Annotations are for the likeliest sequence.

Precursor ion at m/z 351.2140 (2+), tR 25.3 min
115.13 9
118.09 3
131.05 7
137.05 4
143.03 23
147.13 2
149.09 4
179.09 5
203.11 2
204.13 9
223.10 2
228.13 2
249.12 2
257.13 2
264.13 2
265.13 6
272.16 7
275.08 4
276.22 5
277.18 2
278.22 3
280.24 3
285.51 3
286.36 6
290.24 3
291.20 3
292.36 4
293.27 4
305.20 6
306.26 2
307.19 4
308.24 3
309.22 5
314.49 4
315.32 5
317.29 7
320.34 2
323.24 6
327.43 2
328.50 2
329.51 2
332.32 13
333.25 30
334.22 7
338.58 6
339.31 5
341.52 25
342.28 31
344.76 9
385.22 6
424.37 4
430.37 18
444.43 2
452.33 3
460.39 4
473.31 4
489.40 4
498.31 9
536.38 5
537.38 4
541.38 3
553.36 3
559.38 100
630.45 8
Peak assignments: 115.13 a2+; 143.03 b2+; 147.13 y1+; 204.13 y2+; 272.16 b3+; 317.29 y3+; 342.28 parent-H2O++; 385.22 b4+; 430.37 y4+; 498.31 b5+; 541.38 y5-H2O+; 559.38 y5+; 630.45 y6+
Suggested sequence: AAEILGK
How sure: 99%
Mods: none
Calculated mass: 700.4119 Da
Precursor mass error: +2.1 ppm
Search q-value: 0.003
Species: Clostridioides difficile
Precursor neutral mass: 700.413 Da
Order not fixed by the main ion series: none

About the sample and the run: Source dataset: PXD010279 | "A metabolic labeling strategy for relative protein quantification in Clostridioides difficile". Sample: Clostridioides difficile 630. The sample: strain: 630Δerm; material: cells; extract: cytosolic protein fraction; medium: brain heart infusion (BHI) complex medium; time: late exponential phase; internal standard: 15N-labelled cells grown on 15N-CDCM. Proteolysis was carried out with trypsin. Acquisition: CID on LTQ Orbitrap Velos. The fragment scans are low resolution (about ±0.5 m/z).